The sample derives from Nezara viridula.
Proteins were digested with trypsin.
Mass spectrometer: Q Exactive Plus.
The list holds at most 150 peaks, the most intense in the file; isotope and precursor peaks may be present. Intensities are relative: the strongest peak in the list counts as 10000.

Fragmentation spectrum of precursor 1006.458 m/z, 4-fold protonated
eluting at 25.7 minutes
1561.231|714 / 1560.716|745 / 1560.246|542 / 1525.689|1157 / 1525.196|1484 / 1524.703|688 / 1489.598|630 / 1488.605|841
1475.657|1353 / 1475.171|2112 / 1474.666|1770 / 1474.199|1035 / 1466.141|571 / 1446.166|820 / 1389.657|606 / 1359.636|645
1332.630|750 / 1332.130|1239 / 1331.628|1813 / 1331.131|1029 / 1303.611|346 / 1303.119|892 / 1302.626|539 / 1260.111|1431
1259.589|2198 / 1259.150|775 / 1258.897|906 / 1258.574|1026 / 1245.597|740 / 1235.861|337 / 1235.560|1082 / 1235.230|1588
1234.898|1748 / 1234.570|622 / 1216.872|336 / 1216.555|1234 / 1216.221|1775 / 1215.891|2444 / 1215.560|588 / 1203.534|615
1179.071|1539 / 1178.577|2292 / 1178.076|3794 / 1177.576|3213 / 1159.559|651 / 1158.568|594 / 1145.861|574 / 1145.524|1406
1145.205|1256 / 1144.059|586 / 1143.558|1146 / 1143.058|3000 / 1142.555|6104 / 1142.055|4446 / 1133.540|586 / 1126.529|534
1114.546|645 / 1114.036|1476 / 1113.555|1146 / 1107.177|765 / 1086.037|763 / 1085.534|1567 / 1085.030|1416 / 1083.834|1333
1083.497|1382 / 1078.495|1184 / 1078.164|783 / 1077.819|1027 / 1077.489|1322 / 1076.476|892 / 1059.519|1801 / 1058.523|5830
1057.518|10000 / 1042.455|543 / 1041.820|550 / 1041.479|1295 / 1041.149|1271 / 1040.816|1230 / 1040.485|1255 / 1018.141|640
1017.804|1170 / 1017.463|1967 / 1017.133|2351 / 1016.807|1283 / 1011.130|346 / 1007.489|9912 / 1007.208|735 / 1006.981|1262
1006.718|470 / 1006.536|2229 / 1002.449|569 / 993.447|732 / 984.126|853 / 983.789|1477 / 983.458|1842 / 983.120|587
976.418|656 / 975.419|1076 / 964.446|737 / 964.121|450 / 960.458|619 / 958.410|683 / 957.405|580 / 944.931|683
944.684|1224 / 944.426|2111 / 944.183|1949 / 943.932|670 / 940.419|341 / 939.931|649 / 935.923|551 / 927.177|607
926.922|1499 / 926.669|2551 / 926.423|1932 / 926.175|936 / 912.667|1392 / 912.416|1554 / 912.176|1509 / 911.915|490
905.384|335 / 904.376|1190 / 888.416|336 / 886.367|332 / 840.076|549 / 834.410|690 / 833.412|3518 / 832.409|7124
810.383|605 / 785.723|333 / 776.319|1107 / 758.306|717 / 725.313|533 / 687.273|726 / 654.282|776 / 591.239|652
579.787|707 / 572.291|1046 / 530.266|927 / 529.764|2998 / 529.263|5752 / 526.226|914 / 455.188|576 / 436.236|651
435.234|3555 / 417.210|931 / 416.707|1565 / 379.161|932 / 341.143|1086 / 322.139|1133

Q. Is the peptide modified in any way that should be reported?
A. No, there is none to report.

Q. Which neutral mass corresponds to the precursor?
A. 4021.803 Da, which is the difference m/z − 1.00728 multiplied by 4.

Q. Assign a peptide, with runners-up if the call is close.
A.
1. SYAGPDGGAQATGGGDGSYAGGPQRPAPYNSTPQPYHPYR (0.99)

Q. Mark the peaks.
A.
435.234: y(3)
572.291: y(4)
832.409: y(6)
416.707: y(6)++
960.458: y(7)
1057.518: y(8)
529.263: y(8)++
1158.568: y(9)
579.787: y(9)++
1245.597: y(10)
1359.636: y(11)
810.383: y(13)++
1085.030: y(18)++
1113.555: y(19)++
1142.055: y(20)++
1177.576: y(21)++
1302.626: y(23)++
1331.131: y(24)++
964.121: y(27)+++
983.120: y(28)+++
1524.703: y(29)++
1016.807: y(29)+++
1040.485: y(30)+++
1215.560: y(36)+++
1234.570: y(37)+++
926.175: y(37)++++
943.932: y(38)++++
322.139: b(3)
379.161: b(4)
591.239: b(6)
776.319: b(9)
904.376: b(10)
975.419: b(11)
1076.476: b(12)
1133.540: y(20)-NH3++
687.273: b(8)-H2O
758.306: b(9)-H2O
886.367: b(10)-H2O
957.405: b(11)-H2O
1488.605: b(18)-H2O
341.143: int(AGPD)
526.226: int(PDGGAQ)
417.210: y(6)++ M+1
436.236: y(3) M+1
529.764: y(8)++ M+1
530.266: y(8)++ M+2
833.412: y(6) M+1
834.410: y(6) M+2
905.384: b(10) M+1
926.423: y(37)++++ M+1
926.669: y(37)++++ M+2
926.922: y(37)++++ M+3
944.183: y(38)++++ M+1
944.426: y(38)++++ M+2
944.684: y(38)++++ M+3
958.410: b(11)-H2O M+1
976.418: b(11) M+1
983.458: y(28)+++ M+1
983.789: y(28)+++ M+2
984.126: y(28)+++ M+3
1017.133: y(29)+++ M+1
1017.463: y(29)+++ M+2
1017.804: y(29)+++ M+3
1040.816: y(30)+++ M+1
1041.149: y(30)+++ M+2
1041.479: y(30)+++ M+3
1058.523: y(8) M+1
1059.519: y(8) M+2
1085.534: y(18)++ M+1
1086.037: y(18)++ M+2
1142.555: y(20)++ M+1
1143.058: y(20)++ M+2
1143.558: y(20)++ M+3
1178.076: y(21)++ M+1
1178.577: y(21)++ M+2
1179.071: y(21)++ M+3
1215.891: y(36)+++ M+1
1216.221: y(36)+++ M+2
1216.555: y(36)+++ M+3
1234.898: y(37)+++ M+1
1235.230: y(37)+++ M+2
1235.560: y(37)+++ M+3
1303.119: y(23)++ M+1
1303.611: y(23)++ M+2
1331.628: y(24)++ M+1
1332.130: y(24)++ M+2
1332.630: y(24)++ M+3
1489.598: b(18)-H2O M+1
1525.196: y(29)++ M+1
1525.689: y(29)++ M+2